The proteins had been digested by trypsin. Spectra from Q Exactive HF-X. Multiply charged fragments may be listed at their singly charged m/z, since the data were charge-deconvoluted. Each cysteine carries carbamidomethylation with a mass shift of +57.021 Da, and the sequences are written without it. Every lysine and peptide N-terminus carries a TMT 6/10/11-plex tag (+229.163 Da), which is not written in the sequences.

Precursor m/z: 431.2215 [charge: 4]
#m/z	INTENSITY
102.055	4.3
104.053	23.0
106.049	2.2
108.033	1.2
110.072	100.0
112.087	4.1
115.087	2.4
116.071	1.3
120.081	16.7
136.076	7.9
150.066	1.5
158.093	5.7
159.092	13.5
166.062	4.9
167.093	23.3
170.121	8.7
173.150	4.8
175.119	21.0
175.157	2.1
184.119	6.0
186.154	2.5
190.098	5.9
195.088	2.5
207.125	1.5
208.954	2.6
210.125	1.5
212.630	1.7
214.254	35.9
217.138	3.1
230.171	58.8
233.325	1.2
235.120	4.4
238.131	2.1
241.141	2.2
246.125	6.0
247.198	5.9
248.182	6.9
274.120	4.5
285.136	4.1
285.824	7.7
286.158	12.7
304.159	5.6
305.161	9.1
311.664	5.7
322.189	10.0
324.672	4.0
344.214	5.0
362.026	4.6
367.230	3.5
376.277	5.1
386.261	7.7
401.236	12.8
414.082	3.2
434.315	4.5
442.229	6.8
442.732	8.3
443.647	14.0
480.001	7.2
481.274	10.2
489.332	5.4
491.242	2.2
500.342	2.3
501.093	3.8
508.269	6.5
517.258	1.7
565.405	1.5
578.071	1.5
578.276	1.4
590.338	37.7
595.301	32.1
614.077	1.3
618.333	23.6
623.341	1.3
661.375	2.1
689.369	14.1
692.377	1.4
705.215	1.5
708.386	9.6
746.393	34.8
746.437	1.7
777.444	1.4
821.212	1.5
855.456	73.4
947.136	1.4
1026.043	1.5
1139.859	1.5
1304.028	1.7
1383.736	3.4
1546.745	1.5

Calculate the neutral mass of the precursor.
It is 1720.857 Da, since (m/z − 1.00728) × 4 gives that value.

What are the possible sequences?
HGGHAGHMLSWFR
Match confidence: 99%

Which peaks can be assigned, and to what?
104.053 immonium M, 110.072 immonium H, 112.087 immonium R-NH3, 120.081 immonium F, 158.093 y1-NH3+, 159.092 immonium W, 167.093 int. GH-CO, 175.119 y1+, 184.119 b1++, 195.088 int. GH, 212.630 b2++, 230.171 intact tag, 241.141 b3++, 246.125 y3-NH3++, 274.120 int. SW, 305.161 y2-NH3+, 322.189 y2+, 367.230 b1+, 442.229 b7++, 481.274 b3+, 491.242 y3-NH3+, 508.269 y3+, 517.258 y8++, 578.276 y4-NH3+, 590.338 a4+, 595.301 y4+, 618.333 b4+, 661.375 a5+, 689.369 b5+, 708.386 y5+, 746.393 b6+

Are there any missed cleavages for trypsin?
There are none.

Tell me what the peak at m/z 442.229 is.
The annotation at m/z 442.229 is b7++, which stands for the first 7 residues (HGGHAGH), charge 2+.